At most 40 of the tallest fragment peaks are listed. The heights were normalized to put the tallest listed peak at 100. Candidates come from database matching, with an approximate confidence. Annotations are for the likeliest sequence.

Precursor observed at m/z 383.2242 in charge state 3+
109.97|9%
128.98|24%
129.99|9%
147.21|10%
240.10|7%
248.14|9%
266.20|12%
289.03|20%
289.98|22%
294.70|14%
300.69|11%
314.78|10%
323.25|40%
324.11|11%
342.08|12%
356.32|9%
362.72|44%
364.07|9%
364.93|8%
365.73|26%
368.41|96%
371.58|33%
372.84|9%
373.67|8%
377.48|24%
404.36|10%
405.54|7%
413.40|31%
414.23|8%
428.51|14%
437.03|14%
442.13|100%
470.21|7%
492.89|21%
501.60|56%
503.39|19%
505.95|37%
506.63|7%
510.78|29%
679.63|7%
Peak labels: 147.21 = y1; 248.14 = b2-H2O; 266.20 = b2; 323.25 = b5^2; 372.84 = b6^2; 377.48 = precursor-H2O^3; 404.36 = y3; 437.03 = b7^2; 442.13 = y7^2; 501.60 = b8^2; 503.39 = y4; 505.95 = y8^2
Potential peptides:
  HKPPK[Carbamidomethyl]VQEK (low)
  HK[Carbamidomethyl]PPKVQEK (very low)

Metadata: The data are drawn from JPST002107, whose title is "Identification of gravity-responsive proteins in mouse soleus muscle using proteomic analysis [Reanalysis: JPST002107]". Species sampled: Mus musculus. Enzyme used for proteolysis: trypsin. Spectra were acquired by CID fragmentation; the instrument was LTQ Orbitrap Elite. Fragment masses are of low resolution, good to about 0.5 m/z.